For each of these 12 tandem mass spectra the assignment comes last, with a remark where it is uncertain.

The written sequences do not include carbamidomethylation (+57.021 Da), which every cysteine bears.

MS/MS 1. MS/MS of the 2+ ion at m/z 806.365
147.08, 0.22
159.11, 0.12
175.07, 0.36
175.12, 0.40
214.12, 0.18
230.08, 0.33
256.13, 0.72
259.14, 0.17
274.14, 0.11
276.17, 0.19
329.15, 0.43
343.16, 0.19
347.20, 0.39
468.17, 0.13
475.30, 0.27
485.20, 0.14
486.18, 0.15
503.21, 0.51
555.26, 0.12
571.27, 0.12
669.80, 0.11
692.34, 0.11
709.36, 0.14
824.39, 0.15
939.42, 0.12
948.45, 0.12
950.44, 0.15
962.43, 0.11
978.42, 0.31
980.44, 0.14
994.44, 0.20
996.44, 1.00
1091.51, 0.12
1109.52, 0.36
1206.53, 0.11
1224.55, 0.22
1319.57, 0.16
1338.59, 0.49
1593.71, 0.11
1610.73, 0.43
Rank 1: no peptide assigned

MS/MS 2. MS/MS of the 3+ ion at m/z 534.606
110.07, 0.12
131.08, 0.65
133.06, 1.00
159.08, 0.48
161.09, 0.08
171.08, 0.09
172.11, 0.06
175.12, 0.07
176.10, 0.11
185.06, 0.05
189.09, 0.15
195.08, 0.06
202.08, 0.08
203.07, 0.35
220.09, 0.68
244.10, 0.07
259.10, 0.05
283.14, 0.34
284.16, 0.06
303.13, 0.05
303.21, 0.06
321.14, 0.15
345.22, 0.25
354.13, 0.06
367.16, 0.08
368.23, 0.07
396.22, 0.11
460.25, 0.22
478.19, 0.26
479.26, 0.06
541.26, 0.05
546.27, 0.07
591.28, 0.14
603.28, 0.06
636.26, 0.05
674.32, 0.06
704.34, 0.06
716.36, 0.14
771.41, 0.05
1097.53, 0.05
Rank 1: GPPGPQGPPGPPGPSFR as its M+3 isotope
Probability: 30%
Close rivals: GPPGPQ[Deamidated]GPPGPPGPSFR as its M+2 isotope, probability 15%; something else, probability 55%
Interpreted peaks, taking the likeliest candidate: 175.12 is y1+ | 546.27 is y5-NH3+ | 591.28 is b7+ | 771.41 is y16++

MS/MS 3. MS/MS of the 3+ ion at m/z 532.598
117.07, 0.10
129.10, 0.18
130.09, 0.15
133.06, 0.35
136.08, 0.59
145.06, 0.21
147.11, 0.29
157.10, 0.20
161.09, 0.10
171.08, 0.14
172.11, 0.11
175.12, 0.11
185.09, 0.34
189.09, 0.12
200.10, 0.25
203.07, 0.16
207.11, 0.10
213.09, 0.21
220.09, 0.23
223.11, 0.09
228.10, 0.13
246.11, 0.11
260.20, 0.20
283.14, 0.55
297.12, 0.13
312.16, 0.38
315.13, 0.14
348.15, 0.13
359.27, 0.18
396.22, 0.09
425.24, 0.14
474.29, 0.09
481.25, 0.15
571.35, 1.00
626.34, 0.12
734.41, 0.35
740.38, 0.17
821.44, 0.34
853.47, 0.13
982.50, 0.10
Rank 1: [Acetyl]-GNTKSSGTSYPDVLK
Probability: 85%
Close rivals: something else, probability 15%
Interpreted peaks: 117.07 is int. SG-CO | 129.10 is y1-H2O+ | 130.09 is y1-NH3+ | 136.08 is Y immonium | 145.06 is int. SG | 147.11 is y1+ | 161.09 is int. TS-CO | 171.08 is int. TS-H2O | 185.09 is int. PD-CO | 189.09 is int. TS | 213.09 is int. PD | 228.10 is int. SGT-H2O | 246.11 is int. SGT | 260.20 is y2+ | 297.12 is b3-H2O+ | 312.16 is int. PDV | 315.13 is b3+ | 348.15 is int. SYP | 359.27 is y3+ | 425.24 is int. PDVL | 474.29 is y4+ | 481.25 is y9-H2O++ | 571.35 is y5+ | 734.41 is y6+ | 821.44 is y7+

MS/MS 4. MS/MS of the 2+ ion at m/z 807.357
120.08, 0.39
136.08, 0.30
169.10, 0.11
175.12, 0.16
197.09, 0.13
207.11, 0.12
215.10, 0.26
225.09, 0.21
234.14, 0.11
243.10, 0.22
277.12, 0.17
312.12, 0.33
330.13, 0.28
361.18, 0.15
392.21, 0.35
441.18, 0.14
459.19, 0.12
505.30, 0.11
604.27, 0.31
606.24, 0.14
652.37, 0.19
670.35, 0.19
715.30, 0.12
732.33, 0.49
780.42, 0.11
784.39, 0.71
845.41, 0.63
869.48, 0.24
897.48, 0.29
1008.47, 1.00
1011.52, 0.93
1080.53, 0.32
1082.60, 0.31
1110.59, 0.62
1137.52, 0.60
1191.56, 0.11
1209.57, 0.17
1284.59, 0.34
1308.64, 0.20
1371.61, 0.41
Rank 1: [Acetyl]-EASFEYLQNEGER
Probability: 80%
Close rivals: something else, probability 20%
Interpreted peaks: 120.08 is F immonium | 136.08 is Y immonium | 175.12 is y1+ | 215.10 is a2+ | 225.09 is b2-H2O+ | 243.10 is b2+ | 277.12 is int. FE | 312.12 is b3-H2O+ | 330.13 is b3+ | 361.18 is y3+ | 459.19 is b4-H2O+ | 604.27 is y5+ | 606.24 is b5+ | 715.30 is y6-NH3+ | 732.33 is y6+ | 845.41 is y7+ | 1008.47 is y8+ | 1137.52 is y9+ | 1284.59 is y10+ | 1371.61 is y11+

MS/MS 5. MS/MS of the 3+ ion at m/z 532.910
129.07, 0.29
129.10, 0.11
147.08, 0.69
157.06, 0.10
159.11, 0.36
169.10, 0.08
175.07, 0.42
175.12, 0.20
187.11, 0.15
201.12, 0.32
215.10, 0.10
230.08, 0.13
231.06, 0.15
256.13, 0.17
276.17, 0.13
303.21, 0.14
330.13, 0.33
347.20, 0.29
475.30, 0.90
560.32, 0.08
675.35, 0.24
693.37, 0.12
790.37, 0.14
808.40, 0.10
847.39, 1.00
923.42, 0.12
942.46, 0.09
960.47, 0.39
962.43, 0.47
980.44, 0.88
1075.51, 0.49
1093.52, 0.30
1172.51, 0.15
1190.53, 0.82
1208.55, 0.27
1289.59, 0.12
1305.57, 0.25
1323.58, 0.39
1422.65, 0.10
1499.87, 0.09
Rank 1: no peptide assigned

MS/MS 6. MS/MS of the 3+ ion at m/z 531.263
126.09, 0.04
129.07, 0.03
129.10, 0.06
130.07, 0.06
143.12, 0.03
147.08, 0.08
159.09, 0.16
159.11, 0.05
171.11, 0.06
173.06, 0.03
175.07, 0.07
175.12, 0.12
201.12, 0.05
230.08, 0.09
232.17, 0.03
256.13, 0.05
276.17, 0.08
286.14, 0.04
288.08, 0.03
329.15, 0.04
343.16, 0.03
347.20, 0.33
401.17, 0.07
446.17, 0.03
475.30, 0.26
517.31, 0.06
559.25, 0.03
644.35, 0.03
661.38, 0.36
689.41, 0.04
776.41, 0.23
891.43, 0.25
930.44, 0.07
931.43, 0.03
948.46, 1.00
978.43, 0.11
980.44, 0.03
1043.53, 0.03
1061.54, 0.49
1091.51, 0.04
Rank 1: unidentified

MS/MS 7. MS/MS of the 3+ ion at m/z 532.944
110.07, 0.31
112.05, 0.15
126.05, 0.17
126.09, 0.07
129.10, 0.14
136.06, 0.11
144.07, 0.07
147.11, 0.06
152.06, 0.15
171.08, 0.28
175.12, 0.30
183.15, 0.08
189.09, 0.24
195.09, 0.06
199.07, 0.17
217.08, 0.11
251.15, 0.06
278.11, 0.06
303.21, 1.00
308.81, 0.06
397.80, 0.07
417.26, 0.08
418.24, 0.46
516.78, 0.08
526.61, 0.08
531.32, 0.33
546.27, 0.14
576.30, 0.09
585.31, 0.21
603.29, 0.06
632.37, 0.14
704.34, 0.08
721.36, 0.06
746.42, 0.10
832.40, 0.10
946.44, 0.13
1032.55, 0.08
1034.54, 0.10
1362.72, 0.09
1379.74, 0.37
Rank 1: MTAWTMGARGLDKR as its M+3 isotope
Probability: 30%
Close rivals: STLTVHCKLHSGEK, probability 10%; something else, probability 60%
Interpreted peaks, taking the likeliest candidate: 175.12 is y1+ | 303.21 is y2+ | 418.24 is y3+ | 531.32 is y4+

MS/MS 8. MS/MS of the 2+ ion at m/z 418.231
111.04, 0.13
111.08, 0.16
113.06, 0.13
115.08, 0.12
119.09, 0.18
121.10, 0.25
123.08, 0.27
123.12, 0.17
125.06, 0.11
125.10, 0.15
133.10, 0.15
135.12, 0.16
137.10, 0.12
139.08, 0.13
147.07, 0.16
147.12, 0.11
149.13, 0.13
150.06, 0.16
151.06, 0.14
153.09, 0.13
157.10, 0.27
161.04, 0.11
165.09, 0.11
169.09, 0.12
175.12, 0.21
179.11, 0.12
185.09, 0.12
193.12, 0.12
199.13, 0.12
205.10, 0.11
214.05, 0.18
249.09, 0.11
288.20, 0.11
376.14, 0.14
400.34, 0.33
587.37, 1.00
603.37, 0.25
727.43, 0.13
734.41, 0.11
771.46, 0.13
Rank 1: no peptide assigned

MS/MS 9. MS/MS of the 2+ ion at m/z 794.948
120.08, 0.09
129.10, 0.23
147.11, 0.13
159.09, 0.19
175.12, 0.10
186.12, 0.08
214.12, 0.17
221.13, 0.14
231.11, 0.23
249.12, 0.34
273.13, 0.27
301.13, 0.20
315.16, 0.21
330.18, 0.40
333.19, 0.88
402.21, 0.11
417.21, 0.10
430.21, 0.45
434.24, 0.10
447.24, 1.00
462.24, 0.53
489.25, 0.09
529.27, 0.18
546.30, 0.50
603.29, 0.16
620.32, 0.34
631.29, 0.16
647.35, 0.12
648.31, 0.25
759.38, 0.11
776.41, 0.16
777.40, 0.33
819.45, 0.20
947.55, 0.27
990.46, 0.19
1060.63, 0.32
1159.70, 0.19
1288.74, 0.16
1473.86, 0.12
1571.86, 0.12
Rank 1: N[Deamidated]GKEVLKTMWLLR
Probability: 95%
Close rivals: -
Interpreted peaks: 159.09 is W immonium | 175.12 is y1+ | 819.45 is y6+ | 947.55 is y7+ | 1060.63 is y8+ | 1159.70 is y9+ | 1288.74 is y10+ | 1473.86 is y12+

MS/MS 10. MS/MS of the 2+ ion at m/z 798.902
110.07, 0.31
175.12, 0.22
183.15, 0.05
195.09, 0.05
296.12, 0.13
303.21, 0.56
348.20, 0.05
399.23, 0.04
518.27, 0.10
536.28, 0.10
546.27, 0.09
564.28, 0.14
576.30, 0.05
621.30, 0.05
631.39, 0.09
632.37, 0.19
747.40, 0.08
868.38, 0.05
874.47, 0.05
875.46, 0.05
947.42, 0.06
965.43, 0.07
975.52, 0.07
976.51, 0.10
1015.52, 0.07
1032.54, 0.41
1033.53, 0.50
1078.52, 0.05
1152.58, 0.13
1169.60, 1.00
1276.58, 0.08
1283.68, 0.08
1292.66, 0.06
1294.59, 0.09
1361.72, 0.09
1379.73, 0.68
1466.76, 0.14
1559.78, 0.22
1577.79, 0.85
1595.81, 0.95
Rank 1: ESPLHGTQN[Deamidated]TIN[Deamidated]KR
Probability: 98%
Close rivals: -
Interpreted peaks: 110.07 is H immonium | 175.12 is y1+ | 296.12 is b3-H2O+ | 303.21 is y2+ | 348.20 is int. PLH | 536.28 is a5+ | 546.27 is b5-H2O+ | 564.28 is b5+ | 621.30 is b6+ | 632.37 is y5+ | 747.40 is y6+ | 875.46 is y7+ | 947.42 is b9-H2O+ | 965.43 is b9+ | 976.51 is y8+ | 1015.52 is y9-H2O+ | 1033.53 is y9+ | 1152.58 is y10-H2O+ | 1276.58 is b12-H2O+ | 1283.68 is y11+ | 1294.59 is b12+

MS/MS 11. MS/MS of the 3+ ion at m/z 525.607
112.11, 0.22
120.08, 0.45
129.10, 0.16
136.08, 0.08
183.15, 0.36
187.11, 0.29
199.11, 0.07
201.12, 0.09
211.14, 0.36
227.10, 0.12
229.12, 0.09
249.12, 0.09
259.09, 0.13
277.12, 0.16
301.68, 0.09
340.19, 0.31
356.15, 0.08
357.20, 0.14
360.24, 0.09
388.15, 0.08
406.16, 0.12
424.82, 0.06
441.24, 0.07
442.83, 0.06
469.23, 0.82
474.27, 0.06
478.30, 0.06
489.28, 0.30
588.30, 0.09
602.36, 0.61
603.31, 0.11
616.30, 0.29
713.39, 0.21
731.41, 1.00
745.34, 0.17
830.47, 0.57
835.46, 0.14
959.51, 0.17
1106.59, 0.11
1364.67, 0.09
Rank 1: [Delta:H(2)C(2)]-IAEEFEVELERGK
Probability: 90%
Close rivals: -
Interpreted peaks: 112.11 is a1+ | 120.08 is F immonium | 129.10 is y1-H2O+ | 183.15 is a2+ | 187.11 is y2-NH3+ | 201.12 is int. EV-CO | 211.14 is b2+ | 229.12 is int. EV | 249.12 is int. EF-CO | 259.09 is int. EE | 277.12 is int. EF | 301.68 is y5++ | 340.19 is b3+ | 357.20 is y6-H2O++ | 360.24 is y3+ | 388.15 is int. EEF-H2O | 406.16 is int. EEF | 441.24 is a4+ | 469.23 is b4+ | 489.28 is y4+ | 588.30 is a5+ | 602.36 is y5+ | 616.30 is b5+ | 713.39 is y6-H2O+ | 731.41 is y6+ | 745.34 is b6+ | 830.47 is y7+ | 959.51 is y8+ | 1106.59 is y9+ | 1364.67 is y11+

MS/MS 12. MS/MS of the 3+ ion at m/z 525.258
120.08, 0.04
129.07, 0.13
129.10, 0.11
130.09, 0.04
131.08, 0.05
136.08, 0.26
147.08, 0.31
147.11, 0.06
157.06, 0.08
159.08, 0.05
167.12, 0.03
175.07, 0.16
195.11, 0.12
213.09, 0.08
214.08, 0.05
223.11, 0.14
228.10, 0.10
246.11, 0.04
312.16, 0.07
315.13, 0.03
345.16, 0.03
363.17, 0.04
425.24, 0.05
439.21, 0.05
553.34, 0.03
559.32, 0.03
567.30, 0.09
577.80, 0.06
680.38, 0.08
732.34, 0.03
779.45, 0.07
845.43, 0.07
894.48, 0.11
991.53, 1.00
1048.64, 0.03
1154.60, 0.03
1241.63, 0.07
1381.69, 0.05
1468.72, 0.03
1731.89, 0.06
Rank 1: ASSSSPYAR[Methyl]MPSYR
Probability: 30%
Close rivals: something else, probability 70%
Interpreted peaks: 131.08 is a2+ | 136.08 is Y immonium | 159.08 is b2+ | 228.10 is b3-H2O+ | 246.11 is b3+ | 315.13 is b4-H2O+ | 577.80 is y9++ | 894.48 is y7+ | 1154.60 is y9+ | 1241.63 is y10+

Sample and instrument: Species of origin: Homo sapiens. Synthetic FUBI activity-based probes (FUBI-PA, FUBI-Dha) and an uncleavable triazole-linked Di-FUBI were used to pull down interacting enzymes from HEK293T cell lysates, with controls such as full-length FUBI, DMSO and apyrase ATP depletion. Proteolysis was carried out with trypsin. Measured on Orbitrap Exploris 480. Processing: isotope clusters collapsed and converted to charge 1; other peaks left as measured.